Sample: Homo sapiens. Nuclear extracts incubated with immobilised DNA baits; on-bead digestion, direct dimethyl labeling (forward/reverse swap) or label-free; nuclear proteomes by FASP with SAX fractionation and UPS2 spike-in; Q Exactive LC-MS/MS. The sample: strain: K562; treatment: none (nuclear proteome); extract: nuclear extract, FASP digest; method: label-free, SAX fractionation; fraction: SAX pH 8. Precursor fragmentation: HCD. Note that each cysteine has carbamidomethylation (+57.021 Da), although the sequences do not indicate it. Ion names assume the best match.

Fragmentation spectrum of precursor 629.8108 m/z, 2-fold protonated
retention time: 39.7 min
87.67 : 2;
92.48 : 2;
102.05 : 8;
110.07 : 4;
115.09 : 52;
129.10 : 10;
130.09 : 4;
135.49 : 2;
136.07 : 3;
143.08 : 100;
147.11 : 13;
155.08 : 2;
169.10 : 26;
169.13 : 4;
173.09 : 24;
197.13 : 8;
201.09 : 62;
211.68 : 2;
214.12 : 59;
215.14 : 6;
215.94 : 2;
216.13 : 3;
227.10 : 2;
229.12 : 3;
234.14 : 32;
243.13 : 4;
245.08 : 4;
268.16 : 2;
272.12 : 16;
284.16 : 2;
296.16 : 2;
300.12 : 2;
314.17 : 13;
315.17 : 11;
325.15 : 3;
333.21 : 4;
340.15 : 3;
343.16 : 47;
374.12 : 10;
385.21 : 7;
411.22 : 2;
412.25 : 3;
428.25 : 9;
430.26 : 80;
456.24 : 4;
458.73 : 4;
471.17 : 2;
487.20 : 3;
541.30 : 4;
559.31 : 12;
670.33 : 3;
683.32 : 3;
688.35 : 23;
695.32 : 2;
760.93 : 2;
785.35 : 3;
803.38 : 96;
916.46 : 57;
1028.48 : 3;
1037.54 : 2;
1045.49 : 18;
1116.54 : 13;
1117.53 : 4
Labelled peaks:
ion	m/z
y1 +K	147.11
y2 +S	234.14
y3 +V	333.21
y4 +P	430.26
y5 +E	559.31
y6 +E	688.35
y7 +D	803.38
y8 +I	916.46
y8^2	458.73
y9 +E	1045.49
y10 +A	1116.54
b2 +AA	143.08
b3 +A	214.12
b4 +E	343.16
b5 +I	456.24
y1-18	129.10
y1-17	130.09
y2-18	216.13
y4-18	412.25
y5-18	541.30
y9-17	1028.48
b4-18	325.15
a2	115.09
a4	315.17
a5	428.25
internal PV-28	169.13
internal AE-28	173.09
internal PV	197.13
internal AE	201.09
internal EI-28	215.14
internal EP	227.10
internal ID	229.12
internal EI	243.13
internal DE	245.08
internal AAE	272.12
internal PVS	284.16
internal AEI-18	296.16
internal AEI	314.17
internal DEE	374.12
internal AAEI	385.21
internal DEEP	471.17
internal EIDE	487.20
imm(E)	102.05
Candidate sequences: {"AAAEIDEEPVSK": "firm"}
Mods: none
Theoretical neutral mass: 1257.6089 Da
Backbone bonds with an ion: 10 of 11
Source protein: Nascent polypeptide-associated complex subunit alpha (NACA, Q13765)
Organism: Homo sapiens
Observed mass: 1257.607 Da